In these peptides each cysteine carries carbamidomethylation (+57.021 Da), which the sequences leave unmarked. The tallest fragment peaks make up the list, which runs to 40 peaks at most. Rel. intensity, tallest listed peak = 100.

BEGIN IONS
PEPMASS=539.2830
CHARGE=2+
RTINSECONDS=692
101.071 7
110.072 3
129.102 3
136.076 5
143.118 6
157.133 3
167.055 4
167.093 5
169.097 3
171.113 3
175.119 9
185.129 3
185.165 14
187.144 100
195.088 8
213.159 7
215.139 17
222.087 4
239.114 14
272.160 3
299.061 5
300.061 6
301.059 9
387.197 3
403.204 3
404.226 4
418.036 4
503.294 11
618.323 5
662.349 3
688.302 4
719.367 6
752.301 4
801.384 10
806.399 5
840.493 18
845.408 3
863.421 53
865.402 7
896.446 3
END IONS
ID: TLGSTDVTQR (confidence 0.99)
Modifications: none
Bonds covered: 7 of 9
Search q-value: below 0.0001
From protein: Uncharacterized protein (CHLRE_06g283100v5, A8J250)
Organism: Chlamydomonas reinhardtii
Stretches of unproven order: T1-L2, T8-Q9
Annotation:
101.071	immonium Q
143.118	int(LG-CO)
171.113	int(LG)
175.119	y1
187.144	a2
215.139	b2
272.160	b3
387.197	y3-NH3
404.226	y3
503.294	y4
618.323	y5
719.367	y6
806.399	y7
845.408	y8-H2O
863.421	y8

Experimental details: Origin (species): Chlamydomonas reinhardtii. Experimental condition: strain: 21gr (CC-1690, mt+); genotype: wild type; material: cilia. enzyme=trypsin. MS/MS on Q Exactive HF, fragmentation by HCD.